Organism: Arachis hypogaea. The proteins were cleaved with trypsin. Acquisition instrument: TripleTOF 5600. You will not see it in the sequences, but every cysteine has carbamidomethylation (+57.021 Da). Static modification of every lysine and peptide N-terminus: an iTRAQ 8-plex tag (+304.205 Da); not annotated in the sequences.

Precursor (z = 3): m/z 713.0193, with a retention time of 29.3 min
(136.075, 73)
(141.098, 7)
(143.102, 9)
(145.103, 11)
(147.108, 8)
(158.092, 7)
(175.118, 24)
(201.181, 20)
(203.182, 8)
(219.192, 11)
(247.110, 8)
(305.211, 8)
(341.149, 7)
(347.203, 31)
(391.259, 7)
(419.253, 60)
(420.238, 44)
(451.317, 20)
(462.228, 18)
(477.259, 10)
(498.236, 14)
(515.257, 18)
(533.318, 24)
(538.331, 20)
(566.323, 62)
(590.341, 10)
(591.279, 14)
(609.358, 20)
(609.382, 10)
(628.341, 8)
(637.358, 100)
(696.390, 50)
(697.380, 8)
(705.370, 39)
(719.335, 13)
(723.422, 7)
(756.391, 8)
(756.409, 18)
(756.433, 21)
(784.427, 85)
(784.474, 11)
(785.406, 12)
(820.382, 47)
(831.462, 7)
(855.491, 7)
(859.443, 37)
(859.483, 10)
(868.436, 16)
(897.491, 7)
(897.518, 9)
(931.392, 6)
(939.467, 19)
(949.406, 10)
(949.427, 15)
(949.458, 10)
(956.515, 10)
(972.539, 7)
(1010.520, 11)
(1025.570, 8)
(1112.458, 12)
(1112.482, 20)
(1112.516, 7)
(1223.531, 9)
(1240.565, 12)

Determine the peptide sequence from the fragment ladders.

Taking the precursor at m/z 713.0193 with its charge of 3+, we get a neutral mass of 2136.036 Da.

Series: y; read from: C-terminus; start: water plus a proton (19.018):
y1 175.118: +156.100 = R
y3 347.203: +172.085 = a gap (could be A + T, in either order)
y4 462.228: +115.025 = D
y5 591.279: +129.051 = E
y6 719.335: +128.056 = Q
y7 820.382: +101.047 = T
y8 949.427: +129.045 = E
y9 1112.482: +163.055 = Y
Difference between MH+ and the last y ion: 1024.56 = a stretch of undetermined residues

b series | from N-terminus | start H+ (1.007):
b1 419.253: +418.246 = N with the terminal +304.21
b2 566.323: +147.070 = F
b3 637.358: +71.035 = A
b4 784.427: +147.069 = F
b5 897.518: +113.091 = L/I
b6 1025.570: +128.052 = Q

What the steps support is NFAFLQYETQED<172.085>R; they leave the rest open. Leu and Ile weigh the same, so both are written L.

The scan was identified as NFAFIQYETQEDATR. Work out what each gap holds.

172.085 Da is AT, whose residues add up to 172.085.
Total: 2136.043 Da calculated, 2136.036 Da from the precursor.

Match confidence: confident, 99%
Peak assignments: y1 175.12; y3 347.20; y4 462.23; y5 591.28; y6 719.34; y7 820.38; y8 949.43; y9 1112.48; y10 1240.57; b1 419.25; b2 566.32; b3 637.36; b4 784.43; b5 897.52; b6 1025.57; y1-NH3 158.09; y10-NH3 1223.53; a1 391.26; a2 538.33; a3 609.36; a4 756.43; immonium Y 136.08; cleaved tag 305.21